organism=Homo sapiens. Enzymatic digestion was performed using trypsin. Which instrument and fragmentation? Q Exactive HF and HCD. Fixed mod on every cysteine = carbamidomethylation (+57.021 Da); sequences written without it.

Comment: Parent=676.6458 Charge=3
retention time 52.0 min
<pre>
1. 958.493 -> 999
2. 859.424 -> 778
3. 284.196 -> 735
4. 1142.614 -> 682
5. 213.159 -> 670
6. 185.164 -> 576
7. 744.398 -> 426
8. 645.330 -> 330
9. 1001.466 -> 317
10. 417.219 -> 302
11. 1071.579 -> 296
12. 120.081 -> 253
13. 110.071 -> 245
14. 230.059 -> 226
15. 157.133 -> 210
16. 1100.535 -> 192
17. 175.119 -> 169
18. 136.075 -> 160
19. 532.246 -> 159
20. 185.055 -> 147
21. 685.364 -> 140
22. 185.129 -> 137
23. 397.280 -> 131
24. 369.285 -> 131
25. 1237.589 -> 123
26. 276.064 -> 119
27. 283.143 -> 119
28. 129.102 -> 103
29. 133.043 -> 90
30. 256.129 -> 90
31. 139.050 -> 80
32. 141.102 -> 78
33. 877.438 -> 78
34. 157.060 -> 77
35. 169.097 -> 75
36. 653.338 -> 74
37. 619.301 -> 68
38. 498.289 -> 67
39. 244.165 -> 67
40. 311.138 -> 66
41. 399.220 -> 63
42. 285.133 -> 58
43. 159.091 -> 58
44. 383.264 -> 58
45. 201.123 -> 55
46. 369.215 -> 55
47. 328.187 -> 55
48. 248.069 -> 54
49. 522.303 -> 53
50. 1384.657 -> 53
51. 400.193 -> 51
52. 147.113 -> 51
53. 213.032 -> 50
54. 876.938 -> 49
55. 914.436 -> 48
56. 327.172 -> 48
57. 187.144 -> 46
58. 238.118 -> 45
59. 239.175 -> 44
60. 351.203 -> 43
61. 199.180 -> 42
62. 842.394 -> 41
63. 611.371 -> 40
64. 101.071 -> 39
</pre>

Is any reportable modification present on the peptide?
None to report.

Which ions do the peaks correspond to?
175.119 [y1 +R]; 522.303 [y4 +SFI]; 685.364 [y5 +Y]; 914.436 [y7 +ND]; 1001.466 [y8 +S]; 1100.535 [y9 +V]; 1237.589 [y10 +H]; 619.301 [y10(2+)]; 1384.657 [y11 +F]; 876.938 [y15(2+)]; 276.064 [b2 +CD]; 133.043 [a1]; 248.069 [a2]; 110.071 [immonium H]; 120.081 [immonium F]; 136.075 [immonium Y]; 877.438 [y15(2+) iso1]

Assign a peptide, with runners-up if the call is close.
CDPASLFHVSNDYSFIR
P(correct): 99%

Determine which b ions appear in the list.
b2.

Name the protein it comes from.
Angiotensin-converting enzyme 2 (ACE2, Q9BYF1), residues 498 to 514.

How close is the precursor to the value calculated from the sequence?
The expected m/z is 676.6475, making the error -2.5 ppm.